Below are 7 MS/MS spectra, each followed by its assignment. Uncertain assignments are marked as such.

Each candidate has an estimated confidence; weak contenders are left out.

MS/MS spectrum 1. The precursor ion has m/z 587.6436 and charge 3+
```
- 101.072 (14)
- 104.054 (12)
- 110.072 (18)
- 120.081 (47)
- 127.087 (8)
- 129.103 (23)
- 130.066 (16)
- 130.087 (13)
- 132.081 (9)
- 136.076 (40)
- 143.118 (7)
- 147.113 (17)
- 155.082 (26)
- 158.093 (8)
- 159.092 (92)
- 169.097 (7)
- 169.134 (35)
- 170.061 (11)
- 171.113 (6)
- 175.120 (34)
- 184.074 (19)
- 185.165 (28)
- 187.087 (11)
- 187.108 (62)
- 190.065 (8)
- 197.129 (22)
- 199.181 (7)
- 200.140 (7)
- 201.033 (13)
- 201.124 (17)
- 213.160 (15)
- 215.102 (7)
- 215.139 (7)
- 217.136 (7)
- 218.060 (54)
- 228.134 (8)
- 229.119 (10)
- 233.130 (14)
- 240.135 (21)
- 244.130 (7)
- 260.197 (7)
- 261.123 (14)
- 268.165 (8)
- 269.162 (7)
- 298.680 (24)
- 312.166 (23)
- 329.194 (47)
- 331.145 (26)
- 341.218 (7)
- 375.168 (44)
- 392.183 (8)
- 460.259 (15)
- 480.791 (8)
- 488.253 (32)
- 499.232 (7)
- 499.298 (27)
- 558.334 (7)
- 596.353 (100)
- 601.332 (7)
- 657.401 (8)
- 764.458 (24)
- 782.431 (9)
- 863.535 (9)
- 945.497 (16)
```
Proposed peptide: DVPYNLIYWPGIPGR via the M+1 peak
Est. probability: 0.95
Modifications: none | Matched intensity: 46% | Backbone bonds with an ion: 7 of 14 | Organism: Neurospora crassa | Observed mass: 1759.909 Da (M+1 peak)
Marked peaks:
| m/z | ion |
|---|---|
| 596.353 | y_6 |
| 159.092 | Imm-W |
| 187.108 | a_2 |
| 329.194 | y_3 |
| 375.168 | int(PYN) |
| 136.076 | Imm-Y |
| 175.120 | y_1 |
| 488.253 | int(PYNL) |
| 499.298 | y_5 |
| 298.680 | y_6²⁺ |
| 312.166 | y_3-NH3 |
| 945.497 | y_8 |
| 782.431 | y_7 |
| 268.165 | int(PGI) |
| 158.093 | y_1-NH3 |
| 341.218 | int(NLI) |
| 601.332 | int(PYNLI) |
| 215.102 | b_2 |

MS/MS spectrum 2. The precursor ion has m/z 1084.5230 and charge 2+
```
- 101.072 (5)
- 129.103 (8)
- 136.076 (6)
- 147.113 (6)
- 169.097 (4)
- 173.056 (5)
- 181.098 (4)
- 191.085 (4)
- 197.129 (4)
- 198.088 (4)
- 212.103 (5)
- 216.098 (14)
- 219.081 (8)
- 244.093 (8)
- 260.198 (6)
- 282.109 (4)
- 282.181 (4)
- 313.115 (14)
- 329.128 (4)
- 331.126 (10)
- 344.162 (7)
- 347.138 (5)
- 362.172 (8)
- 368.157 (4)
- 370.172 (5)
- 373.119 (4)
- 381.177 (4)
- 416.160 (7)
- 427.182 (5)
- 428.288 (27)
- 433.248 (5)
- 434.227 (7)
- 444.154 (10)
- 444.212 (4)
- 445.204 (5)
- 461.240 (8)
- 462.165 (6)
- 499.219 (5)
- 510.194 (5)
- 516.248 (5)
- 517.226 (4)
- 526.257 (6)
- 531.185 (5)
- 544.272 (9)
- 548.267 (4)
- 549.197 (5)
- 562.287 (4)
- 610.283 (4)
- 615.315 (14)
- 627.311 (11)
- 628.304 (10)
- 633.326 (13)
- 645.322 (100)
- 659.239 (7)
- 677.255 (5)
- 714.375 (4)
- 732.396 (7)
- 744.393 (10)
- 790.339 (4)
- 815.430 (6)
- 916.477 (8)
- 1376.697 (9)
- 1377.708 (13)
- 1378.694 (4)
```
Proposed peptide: DGASMSQIPTYVTAVPNGTEK via the M+2 peak
Est. probability: 0.99
Modifications: none | Matched intensity: 71% | Backbone bonds with an ion: 14 of 20 | Organism: Neurospora crassa | Observed mass: 2167.031 Da (M+2 peak)
Marked peaks:
| m/z | ion |
|---|---|
| 645.322 | y_6 |
| 216.098 | a_3 |
| 313.115 | b_4-H2O |
| 1377.708 | y_13+i |
| 633.326 | int(PTYVTA) |
| 627.311 | y_6-H2O |
| 331.126 | b_4 |
| 444.154 | b_5-H2O |
| 628.304 | y_6-NH3 |
| 744.393 | y_7 |
| 1376.697 | y_13 |
| 362.172 | int(PTY) |
| 244.093 | b_3 |
| 219.081 | int(SM) |
| 129.103 | y_1-H2O |
| 916.477 | y_9 |
| 461.240 | int(PTYV) |
| 344.162 | int(PTY-H2O) |
| 659.239 | b_7-H2O |
| 434.227 | y_4 |
| 147.113 | y_1 |
| 815.430 | y_8 |
| 136.076 | Imm-Y |
| 462.165 | b_5 |
| 347.138 | int(MSQ) |
| 677.255 | b_7 |
| 499.219 | int(PNGTE) |
| 212.103 | int(PN) |
| 101.072 | Imm-Q |
| 531.185 | b_6-H2O |
| 370.172 | int(PNGT) |
| 549.197 | b_6 |
| 173.056 | b_2 |
| 329.128 | int(MSQ-H2O) |
| 562.287 | int(PTYVT) |
| 191.085 | int(SM-CO) |
| 548.267 | y_5 |
| 197.129 | int(VP) |
| 790.339 | b_8 |

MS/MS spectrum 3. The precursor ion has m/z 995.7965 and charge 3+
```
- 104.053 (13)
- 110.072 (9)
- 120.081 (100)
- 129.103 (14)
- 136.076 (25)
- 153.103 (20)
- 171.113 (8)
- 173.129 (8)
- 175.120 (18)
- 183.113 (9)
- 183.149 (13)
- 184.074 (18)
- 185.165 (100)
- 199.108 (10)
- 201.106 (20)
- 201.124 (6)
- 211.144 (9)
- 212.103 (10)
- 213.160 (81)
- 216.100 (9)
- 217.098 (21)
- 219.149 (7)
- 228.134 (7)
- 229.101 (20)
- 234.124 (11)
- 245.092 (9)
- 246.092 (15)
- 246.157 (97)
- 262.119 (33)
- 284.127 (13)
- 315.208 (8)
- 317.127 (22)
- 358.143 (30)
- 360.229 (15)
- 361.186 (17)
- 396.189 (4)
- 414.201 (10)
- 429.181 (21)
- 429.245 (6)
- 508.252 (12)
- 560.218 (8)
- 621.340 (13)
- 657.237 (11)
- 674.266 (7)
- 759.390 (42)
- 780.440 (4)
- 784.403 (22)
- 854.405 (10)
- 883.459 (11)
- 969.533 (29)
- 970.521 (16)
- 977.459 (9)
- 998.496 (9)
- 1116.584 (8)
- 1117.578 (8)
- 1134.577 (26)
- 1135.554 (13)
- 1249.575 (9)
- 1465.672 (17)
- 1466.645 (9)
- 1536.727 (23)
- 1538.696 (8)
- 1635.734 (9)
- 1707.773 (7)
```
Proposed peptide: IVFNPMEAMNMAVASEDHNVYLFDAR via the M+1 peak
Est. probability: 0.55
Lower-ranked matches: IVFNPMEAMNMAVASEDHN(deam)VYLFDAR [0.30]; IVFNPMEAMN(deam)MAVASEDHNVYLFDAR [0.05]
The extra dalton could be deamidation or an isotope peak.
Organism: Neurospora crassa | Observed mass: 2984.368 Da (M+1 peak)
Marked peaks (first sequence):
| m/z | ion |
|---|---|
| 185.165 | a_2 |
| 120.081 | Imm-F |
| 246.157 | y_2 |
| 213.160 | b_2 |
| 262.119 | int(FN) |
| 358.143 | int(PME) |
| 1134.577 | y_9 |
| 136.076 | Imm-Y |
| 1536.727 | y_13 |
| 317.127 | int(AMN) |
| 784.403 | y_6 |
| 429.181 | int(PMEA) |
| 201.106 | int(PM-CO) |
| 229.101 | int(PM) |
| 175.120 | y_1 |
| 1465.672 | y_12 |
| 361.186 | y_3 |
| 246.092 | int(MN) |
| 360.229 | b_3 |
| 621.340 | y_5 |
| 104.053 | Imm-M |
| 508.252 | y_4 |
| 234.124 | int(FN-CO) |
| 883.459 | y_7 |
| 212.103 | int(NP) |
| 110.072 | Imm-H |
| 171.113 | int(AV) |
| 674.266 | int(PMEAMN) |

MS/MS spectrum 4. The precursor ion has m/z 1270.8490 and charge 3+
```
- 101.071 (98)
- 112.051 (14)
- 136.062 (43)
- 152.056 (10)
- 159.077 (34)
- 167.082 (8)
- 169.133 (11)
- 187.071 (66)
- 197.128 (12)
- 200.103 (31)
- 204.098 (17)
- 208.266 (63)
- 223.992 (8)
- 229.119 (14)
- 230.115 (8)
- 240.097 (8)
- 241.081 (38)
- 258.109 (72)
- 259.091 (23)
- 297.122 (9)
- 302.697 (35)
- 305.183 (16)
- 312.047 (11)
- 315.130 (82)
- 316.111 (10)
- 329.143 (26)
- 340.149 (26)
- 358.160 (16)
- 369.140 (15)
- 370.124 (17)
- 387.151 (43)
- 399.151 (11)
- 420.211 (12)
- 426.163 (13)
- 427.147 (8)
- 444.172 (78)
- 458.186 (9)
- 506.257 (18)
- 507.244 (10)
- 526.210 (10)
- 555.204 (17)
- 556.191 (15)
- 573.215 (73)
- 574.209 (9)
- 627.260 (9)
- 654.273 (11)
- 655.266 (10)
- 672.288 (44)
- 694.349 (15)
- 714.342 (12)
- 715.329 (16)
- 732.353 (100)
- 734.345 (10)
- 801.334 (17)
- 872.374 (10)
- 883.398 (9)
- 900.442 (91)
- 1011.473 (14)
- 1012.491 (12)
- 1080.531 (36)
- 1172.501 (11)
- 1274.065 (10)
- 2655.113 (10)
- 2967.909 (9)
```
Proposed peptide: DAQEEVEAPVPEDSHNADETAGSAT(ph)PT(ph)PAPESNGTK via the M+2 peak
Est. probability: 0.45
Lower-ranked matches: DAQEEVEAPVPEDSHNADETAGS(ph)ATPT(ph)PAPESNGTK via the M+2 peak [0.20]; DAQEEVEAPVPEDSHNADET(ph)AGSATPT(ph)PAPESNGTK via the M+2 peak [0.05]; DAQEEVEAPVPEDS(ph)HNADETAGSATPT(ph)PAPESNGTK via the M+2 peak [0.05]
These differ only in where the modification sits.
Observed mass: 3809.525 Da (M+2 peak)
Marked peaks (first sequence):
| m/z | ion |
|---|---|
| 732.353 | y_7 |
| 101.071 | Imm-Q |
| 900.442 | y_9 |
| 315.130 | b_3 |
| 444.172 | b_4 |
| 573.215 | b_5 |
| 258.109 | int(QE) |
| 187.071 | b_2 |
| 672.288 | b_6 |
| 387.151 | int(QEE) |
| 241.081 | int(EE-H2O) |
| 1080.531 | y_11-H3PO4 |
| 159.077 | a_2 |
| 200.103 | int(AQ) |
| 340.149 | int(EEV-H2O) |
| 329.143 | int(AQE) |
| 259.091 | int(EE) |
| 506.257 | y_5 |
| 555.204 | b_5-H2O |
| 801.334 | b_7 |
| 715.329 | y_7-NH3 |
| 305.183 | y_3 |
| 358.160 | int(EEV) |
| 556.191 | b_5-NH3 |
| 369.140 | int(QEE-H2O) |
| 229.119 | int(EV) |
| 426.163 | b_4-H2O |
| 714.342 | y_7-H2O |
| 197.128 | int(PV) |
| 169.133 | int(PV-CO) |
| 654.273 | b_6-H2O |
| 297.122 | b_3-H2O |
| 458.186 | int(AQEE) |
| 427.147 | b_4-NH3 |
| 230.115 | int(TAG) |
| 240.097 | int(QE-H2O) |

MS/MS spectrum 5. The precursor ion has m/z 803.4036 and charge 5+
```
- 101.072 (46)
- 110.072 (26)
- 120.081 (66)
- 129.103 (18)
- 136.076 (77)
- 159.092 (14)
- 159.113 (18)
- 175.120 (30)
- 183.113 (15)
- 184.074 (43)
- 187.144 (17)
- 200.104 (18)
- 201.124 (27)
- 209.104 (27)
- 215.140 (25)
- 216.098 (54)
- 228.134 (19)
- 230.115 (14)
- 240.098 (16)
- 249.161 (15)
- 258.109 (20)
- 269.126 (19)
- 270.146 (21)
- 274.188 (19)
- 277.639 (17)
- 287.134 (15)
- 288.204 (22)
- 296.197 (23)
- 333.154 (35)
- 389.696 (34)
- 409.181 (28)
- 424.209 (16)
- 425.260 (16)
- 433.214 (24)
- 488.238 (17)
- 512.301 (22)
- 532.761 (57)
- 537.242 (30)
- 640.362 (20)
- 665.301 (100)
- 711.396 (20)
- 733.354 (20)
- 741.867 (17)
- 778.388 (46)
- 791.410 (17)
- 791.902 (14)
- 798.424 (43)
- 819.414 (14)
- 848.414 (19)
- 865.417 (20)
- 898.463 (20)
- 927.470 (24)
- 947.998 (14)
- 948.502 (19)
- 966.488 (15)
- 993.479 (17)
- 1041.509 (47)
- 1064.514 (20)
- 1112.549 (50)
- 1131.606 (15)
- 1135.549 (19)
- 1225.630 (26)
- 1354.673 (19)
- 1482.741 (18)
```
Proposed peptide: HAAEQQLSQAAQTNFSQYLVTLVQELANESAQSHIR via the M+2 peak
Est. probability: 0.50
Lower-ranked matches: HAAEQQLSQAAQTN(deam)FSQYLVTLVQELANESAQSHIR via the M+1 peak [0.30]; HAAEQQLSQAAQTNFSQ(deam)YLVTLVQELANESAQSHIR via the M+1 peak [0.05]; HAAEQQLSQAAQ(deam)TNFSQYLVTLVQELANESAQSHIR via the M+1 peak [0.05]
The extra dalton could be deamidation or an isotope peak.
Organism: Neurospora crassa | Observed mass: 4011.982 Da (M+2 peak)
Marked peaks (first sequence):
| m/z | ion |
|---|---|
| 665.301 | b_6 |
| 136.076 | Imm-Y |
| 120.081 | Imm-F |
| 532.761 | b_10²⁺ |
| 216.098 | int(SQ) |
| 1112.549 | y_10 |
| 1041.509 | y_9 |
| 778.388 | b_7 |
| 101.072 | Imm-Q |
| 798.424 | y_7 |
| 333.154 | b_6²⁺ |
| 389.696 | b_7²⁺ |
| 537.242 | b_5 |
| 175.120 | y_1 |
| 409.181 | b_4 |
| 209.104 | b_2 |
| 201.124 | int(LS) |
| 1225.630 | y_11 |
| 110.072 | Imm-H |
| 215.140 | int(TL) |
| 927.470 | y_8 |
| 433.214 | b_8²⁺ |
| 512.301 | y_4 |
| 288.204 | y_2 |
| 1064.514 | b_10 |
| 640.362 | y_5 |
| 258.109 | int(EQ) |
| 733.354 | y_13-NH3²⁺ |
| 711.396 | y_6 |
| 865.417 | b_8 |
| 898.463 | y_16²⁺ |
| 948.502 | y_17²⁺+i |
| 1354.673 | y_12 |
| 269.126 | b_5²⁺ |
| 1135.549 | b_11 |
| 228.134 | int(VQ) |
| 200.104 | int(QA) |
| 1482.741 | y_13 |
| 187.144 | int(TL-CO) |
| 993.479 | b_9 |
| 791.410 | y_14²⁺ |
| 488.238 | b_9-H2O²⁺ |
| 741.867 | y_13²⁺ |
| 424.209 | b_8-H2O²⁺ |
| 240.098 | int(EQ-H2O) |
| 425.260 | y_3 |
| 183.113 | int(LS-H2O) |
| 287.134 | int(SQA) |
| 947.998 | y_17²⁺ |
| 230.115 | int(QT) |

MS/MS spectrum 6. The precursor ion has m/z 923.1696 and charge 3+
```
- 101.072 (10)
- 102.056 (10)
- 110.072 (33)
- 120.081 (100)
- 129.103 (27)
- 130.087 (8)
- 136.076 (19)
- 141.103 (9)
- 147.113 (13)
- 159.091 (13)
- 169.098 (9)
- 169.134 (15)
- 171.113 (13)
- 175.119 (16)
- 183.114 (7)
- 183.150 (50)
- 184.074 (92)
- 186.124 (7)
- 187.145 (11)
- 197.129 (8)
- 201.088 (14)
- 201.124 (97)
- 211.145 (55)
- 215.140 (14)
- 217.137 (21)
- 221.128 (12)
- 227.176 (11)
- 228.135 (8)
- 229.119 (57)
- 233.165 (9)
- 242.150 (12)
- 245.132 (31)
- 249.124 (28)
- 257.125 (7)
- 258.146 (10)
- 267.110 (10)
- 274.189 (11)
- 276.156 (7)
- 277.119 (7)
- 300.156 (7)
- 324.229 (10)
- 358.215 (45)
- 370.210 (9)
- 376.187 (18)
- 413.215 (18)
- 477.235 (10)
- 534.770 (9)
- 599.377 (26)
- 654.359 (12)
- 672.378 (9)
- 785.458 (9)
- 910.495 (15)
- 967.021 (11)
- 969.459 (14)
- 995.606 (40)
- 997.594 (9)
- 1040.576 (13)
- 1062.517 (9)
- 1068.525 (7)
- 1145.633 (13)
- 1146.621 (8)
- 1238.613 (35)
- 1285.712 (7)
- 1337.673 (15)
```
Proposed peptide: DIFTPLFLGAQLLVPSREDIQHEK via the M+1 peak
Est. probability: 0.99
Modifications: none | Matched intensity: 47% | Backbone bonds with an ion: 11 of 23 | Organism: Neurospora crassa | Observed mass: 2766.487 Da (M+1 peak)
Marked peaks:
| m/z | ion |
|---|---|
| 120.081 | Imm-F |
| 201.124 | a_2 |
| 229.119 | b_2 |
| 358.215 | int(PLF) |
| 1238.613 | y_10 |
| 110.072 | Imm-H |
| 129.103 | y_1-H2O |
| 413.215 | y_3 |
| 376.187 | b_3 |
| 1337.673 | y_11 |
| 910.495 | y_16²⁺ |
| 1145.633 | y_20²⁺ |
| 147.113 | y_1 |
| 242.150 | int(LGA) |
| 654.359 | y_5 |
| 967.021 | y_17²⁺ |
| 477.235 | b_4 |
| 101.072 | Imm-Q |
| 258.146 | y_2-H2O |
| 102.056 | Imm-E |
| 370.210 | int(LGAQ) |
| 130.087 | y_1-NH3 |
| 257.125 | int(GAQ) |
| 276.156 | y_2 |

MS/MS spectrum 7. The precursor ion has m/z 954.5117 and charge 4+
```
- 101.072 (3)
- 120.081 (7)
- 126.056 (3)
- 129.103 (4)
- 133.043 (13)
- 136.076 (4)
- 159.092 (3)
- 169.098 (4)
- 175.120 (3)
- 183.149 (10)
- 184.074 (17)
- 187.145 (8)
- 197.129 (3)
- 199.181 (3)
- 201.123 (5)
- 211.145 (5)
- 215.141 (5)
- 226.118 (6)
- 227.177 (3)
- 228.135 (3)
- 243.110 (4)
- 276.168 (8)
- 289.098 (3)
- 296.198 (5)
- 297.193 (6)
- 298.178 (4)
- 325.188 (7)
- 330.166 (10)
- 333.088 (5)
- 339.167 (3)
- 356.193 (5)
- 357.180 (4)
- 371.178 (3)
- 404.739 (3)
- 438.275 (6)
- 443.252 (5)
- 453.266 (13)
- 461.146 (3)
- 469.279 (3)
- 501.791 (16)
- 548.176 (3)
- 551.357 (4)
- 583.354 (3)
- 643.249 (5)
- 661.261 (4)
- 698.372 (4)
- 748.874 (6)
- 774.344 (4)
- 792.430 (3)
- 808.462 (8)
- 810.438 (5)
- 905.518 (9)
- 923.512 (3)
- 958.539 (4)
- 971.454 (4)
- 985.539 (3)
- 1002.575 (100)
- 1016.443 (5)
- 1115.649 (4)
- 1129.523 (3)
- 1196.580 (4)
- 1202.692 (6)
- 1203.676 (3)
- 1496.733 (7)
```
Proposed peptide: DGC(cam)QSLINQLLTAC(cam)PISSTPAGVLLSLPPPQTPLPR via the M+3 peak
Est. probability: 0.90
Modifications: carbamidomethylation on C3 and carbamidomethylation on C14 | Matched intensity: 71% | Backbone bonds with an ion: 14 of 35 | Organism: Neurospora crassa | Observed mass: 3814.018 Da (M+3 peak)
Marked peaks:
| m/z | ion |
|---|---|
| 1002.575 | y_9 |
| 501.791 | y_9²⁺ |
| 453.266 | y_8²⁺ |
| 133.043 | Imm-C(cam) |
| 183.149 | int(PI-CO) |
| 905.518 | y_8 |
| 187.145 | int(LT-CO) |
| 808.462 | y_7 |
| 325.188 | int(PAGV) |
| 1202.692 | y_11 |
| 226.118 | int(PQ) |
| 356.193 | int(INQ) |
| 201.123 | int(SL) |
| 333.088 | b_3 |
| 215.141 | int(LT) |
| 211.145 | int(PI) |
| 1016.443 | b_9 |
| 643.249 | b_6-H2O |
| 774.344 | b_7 |
| 298.178 | int(PIS) |
| 357.180 | int(STPA) |
| 661.261 | b_6 |
| 243.110 | int(NQ) |
| 551.357 | int(PAGVLL) |
| 1115.649 | y_10 |
| 169.098 | int(PA) |
| 175.120 | y_1 |
| 228.135 | int(IN) |
| 197.129 | int(LT-H2O) |
| 227.177 | int(LI) |
| 583.354 | y_5 |
| 548.176 | b_5 |
| 101.072 | Imm-Q |
| 469.279 | int(LINQ) |
| 199.181 | int(LI-CO) |
| 985.539 | y_9-NH3 |
| 1129.523 | b_10 |
| 404.739 | y_7²⁺ |
| 461.146 | b_4 |
| 289.098 | int(C(cam)Q) |

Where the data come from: Biological source: Neurospora crassa. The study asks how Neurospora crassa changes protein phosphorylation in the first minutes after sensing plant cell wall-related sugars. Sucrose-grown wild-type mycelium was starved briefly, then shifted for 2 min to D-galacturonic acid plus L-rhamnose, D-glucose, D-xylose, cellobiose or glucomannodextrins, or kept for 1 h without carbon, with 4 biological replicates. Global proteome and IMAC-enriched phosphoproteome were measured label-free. The digesting enzyme was trypsin. The data come from Q Exactive.